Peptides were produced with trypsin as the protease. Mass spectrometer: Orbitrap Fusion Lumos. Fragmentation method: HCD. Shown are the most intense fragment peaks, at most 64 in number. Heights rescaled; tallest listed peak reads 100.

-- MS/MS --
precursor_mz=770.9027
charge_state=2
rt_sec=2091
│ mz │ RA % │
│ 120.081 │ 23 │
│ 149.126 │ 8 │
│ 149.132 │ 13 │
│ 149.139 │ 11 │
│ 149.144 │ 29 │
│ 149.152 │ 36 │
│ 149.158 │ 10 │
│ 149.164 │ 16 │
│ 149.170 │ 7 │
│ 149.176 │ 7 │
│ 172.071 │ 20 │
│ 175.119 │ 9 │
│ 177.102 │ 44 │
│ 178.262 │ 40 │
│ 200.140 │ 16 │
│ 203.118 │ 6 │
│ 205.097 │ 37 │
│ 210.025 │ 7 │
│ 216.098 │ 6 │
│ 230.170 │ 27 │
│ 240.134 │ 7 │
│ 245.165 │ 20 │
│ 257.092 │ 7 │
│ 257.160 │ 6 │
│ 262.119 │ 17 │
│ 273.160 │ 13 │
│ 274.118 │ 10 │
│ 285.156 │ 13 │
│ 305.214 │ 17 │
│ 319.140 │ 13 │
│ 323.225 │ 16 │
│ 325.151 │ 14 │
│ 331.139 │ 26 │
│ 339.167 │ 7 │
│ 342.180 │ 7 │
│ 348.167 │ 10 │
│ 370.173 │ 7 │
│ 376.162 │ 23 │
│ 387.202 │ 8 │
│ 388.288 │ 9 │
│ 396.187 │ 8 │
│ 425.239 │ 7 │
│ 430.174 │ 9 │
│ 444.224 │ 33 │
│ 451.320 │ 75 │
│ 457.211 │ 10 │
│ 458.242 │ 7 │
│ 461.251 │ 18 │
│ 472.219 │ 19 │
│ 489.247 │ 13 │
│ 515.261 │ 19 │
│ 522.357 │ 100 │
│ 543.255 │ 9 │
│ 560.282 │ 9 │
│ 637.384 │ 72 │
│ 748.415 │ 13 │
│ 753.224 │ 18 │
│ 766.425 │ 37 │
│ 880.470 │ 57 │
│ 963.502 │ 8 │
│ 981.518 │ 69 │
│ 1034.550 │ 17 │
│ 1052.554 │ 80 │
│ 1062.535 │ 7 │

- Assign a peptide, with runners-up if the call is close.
  GFGNIATNEDAK[TMTpro] (prob. 99%)

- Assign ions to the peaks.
  451.320 [y1 +K[TMTpro]], 522.357 [y2 +A], 637.384 [y3 +D], 766.425 [y4 +E], 880.470 [y5 +N], 981.518 [y6 +T], 1052.554 [y7 +A], 205.097 [b2 +GF], 262.119 [b3 +G], 376.162 [b4 +N], 489.247 [b5 +I], 560.282 [b6 +A], 748.415 [y4-H2O], 963.502 [y6-H2O], 1034.550 [y7-H2O], 472.219 [b5-NH3], 543.255 [b6-NH3], 177.102 [a2], 348.167 [a4], 461.251 [a5], 172.071 [internal GN], 216.098 [internal TN], 285.156 [internal GNI], 319.140 [internal FGN], 120.081 [Imm-F], 305.214 [tag ion]

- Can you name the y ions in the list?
  y1, y2, y3, y4, y5, y6 and y7.